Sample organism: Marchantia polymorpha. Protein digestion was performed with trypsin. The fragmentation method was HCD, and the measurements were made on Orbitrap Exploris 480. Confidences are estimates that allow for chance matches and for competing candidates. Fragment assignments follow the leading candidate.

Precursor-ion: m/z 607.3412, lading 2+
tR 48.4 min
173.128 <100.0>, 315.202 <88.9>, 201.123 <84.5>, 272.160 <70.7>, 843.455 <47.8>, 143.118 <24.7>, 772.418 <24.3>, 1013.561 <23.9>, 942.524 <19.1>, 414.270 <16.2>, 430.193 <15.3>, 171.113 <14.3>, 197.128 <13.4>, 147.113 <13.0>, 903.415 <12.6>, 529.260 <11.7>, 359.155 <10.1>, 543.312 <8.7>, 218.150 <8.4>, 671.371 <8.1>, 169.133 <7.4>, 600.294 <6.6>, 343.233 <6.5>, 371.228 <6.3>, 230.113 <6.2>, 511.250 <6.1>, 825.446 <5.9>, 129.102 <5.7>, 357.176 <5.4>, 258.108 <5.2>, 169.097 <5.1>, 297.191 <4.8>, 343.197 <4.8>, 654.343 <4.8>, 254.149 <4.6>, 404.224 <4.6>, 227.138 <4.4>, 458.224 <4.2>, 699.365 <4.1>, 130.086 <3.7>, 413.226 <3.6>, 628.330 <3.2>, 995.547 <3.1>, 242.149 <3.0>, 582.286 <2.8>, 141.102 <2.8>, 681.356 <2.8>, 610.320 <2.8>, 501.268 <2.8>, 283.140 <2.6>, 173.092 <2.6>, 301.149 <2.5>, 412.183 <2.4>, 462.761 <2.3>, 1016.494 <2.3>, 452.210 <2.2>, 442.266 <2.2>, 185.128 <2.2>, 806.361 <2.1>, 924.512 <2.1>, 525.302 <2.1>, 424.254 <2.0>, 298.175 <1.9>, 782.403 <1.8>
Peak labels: 173.128 -> a2, 315.202 -> y3, 201.123 -> b2, 272.160 -> b3, 843.455 -> y8, 143.118 -> AV-28 internal, 772.418 -> y7, 1013.561 -> y10, 942.524 -> y9, 414.270 -> y4, 430.193 -> ATQE internal, 171.113 -> AV internal, 197.128 -> VP internal, 147.113 -> y1, 359.155 -> TQE internal, 543.312 -> b6, 218.150 -> y2, 671.371 -> b7, 169.133 -> VP-28 internal, 343.233 -> a4, 371.228 -> b4, 230.113 -> TQ internal, 825.446 -> y8-18, 129.102 -> y1-18, 357.176 -> QEV internal, 258.108 -> QE internal, 169.097 -> PA internal, 297.191 -> y3-18, 343.197 -> AVAT internal, 654.343 -> b7-17, 254.149 -> b3-18, 458.224 -> TQEV internal, 130.086 -> y1-17, 413.226 -> y8-18^2+, 995.547 -> y10-18, 242.149 -> AVA internal, 141.102 -> PA-28 internal, 283.140 -> ATQ-18 internal, 173.092 -> AT internal, 301.149 -> ATQ internal, 462.761 -> y9-18^2+, 442.266 -> b5, 185.128 -> LA internal, 924.512 -> y9-18, 525.302 -> b6-18, 424.254 -> b5-18, 298.175 -> y3-17, 782.403 -> b8-18
Best match: SLAVATQEVPAK 99%
Mods: none | Chemical formula: C53H92N14O18 | Monoisotopic mass: 1212.6714 Da | Cleavages seen: 10 of 11 | Protein match: Plasma membrane ATPase (Mp_3g12390, A0AAF6B024) | Protein positions: 461-472 | Precursor neutral mass: 1212.668 Da